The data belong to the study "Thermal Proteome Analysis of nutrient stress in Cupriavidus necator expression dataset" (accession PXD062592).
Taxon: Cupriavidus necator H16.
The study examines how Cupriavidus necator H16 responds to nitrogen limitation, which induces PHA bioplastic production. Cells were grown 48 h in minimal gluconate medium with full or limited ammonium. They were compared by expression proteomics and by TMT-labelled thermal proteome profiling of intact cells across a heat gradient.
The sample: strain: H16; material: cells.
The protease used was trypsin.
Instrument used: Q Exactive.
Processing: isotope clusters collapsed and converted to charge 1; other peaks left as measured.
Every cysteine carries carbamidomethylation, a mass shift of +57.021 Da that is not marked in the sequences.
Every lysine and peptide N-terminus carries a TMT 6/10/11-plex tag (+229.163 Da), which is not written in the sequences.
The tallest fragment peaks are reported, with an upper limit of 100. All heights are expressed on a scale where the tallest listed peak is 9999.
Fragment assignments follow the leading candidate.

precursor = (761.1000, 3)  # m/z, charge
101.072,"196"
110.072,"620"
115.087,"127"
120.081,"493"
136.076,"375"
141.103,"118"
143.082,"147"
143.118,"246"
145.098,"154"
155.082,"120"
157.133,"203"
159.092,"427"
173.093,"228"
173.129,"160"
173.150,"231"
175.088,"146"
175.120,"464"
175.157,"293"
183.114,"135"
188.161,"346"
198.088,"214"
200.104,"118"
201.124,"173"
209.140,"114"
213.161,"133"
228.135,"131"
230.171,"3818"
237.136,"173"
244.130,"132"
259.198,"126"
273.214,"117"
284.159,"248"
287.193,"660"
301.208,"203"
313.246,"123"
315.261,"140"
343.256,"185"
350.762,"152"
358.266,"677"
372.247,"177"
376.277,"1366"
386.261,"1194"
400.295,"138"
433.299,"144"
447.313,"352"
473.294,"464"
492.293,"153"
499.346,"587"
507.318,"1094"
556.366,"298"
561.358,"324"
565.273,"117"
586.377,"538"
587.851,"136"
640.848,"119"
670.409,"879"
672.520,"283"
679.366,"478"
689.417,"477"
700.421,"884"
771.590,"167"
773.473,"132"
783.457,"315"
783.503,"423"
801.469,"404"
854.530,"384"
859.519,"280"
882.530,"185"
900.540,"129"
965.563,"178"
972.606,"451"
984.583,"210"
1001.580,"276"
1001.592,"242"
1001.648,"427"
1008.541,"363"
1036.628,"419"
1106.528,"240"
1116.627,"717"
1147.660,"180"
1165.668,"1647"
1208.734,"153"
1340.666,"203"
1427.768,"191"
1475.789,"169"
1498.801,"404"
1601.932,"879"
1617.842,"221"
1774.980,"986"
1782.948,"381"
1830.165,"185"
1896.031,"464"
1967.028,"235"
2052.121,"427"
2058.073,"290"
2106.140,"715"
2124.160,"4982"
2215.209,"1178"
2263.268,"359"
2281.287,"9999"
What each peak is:
* 2281.287 = parent
* 230.171 = tag ion
* 1165.668 = y6
* 376.277 = y1
* 386.261 = b2
* 507.318 = y2
* 1774.980 = b13
* 670.409 = b5
* 1116.627 = b9
* 358.266 = a2
* 287.193 = b1
* 499.346 = b3
* 120.081 = Imm-F
* 679.366 = y4
* 1896.031 = y13
* 1036.628 = y5
* 1498.801 = y9
* 854.530 = b7
* 1782.948 = y12
* 556.366 = b4
* 1001.592 = b8
* 984.583 = b8-NH3
* 1427.768 = y8
* 1147.660 = y6-H2O
* 259.198 = a1
* 640.848 = y7^2
Peptide candidates:
#1 GVIGNIAFDEKGDMK | 0.99
Intensity explained: 53%
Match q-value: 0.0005
Protein: ABC-type transporter, periplasmic component: HAAT family (livK2, Q0K7B6)
Residues: 364-378
Organism: Cupriavidus necator
Observed mass: 2280.278 Da
Stretches of unproven order: G12-D13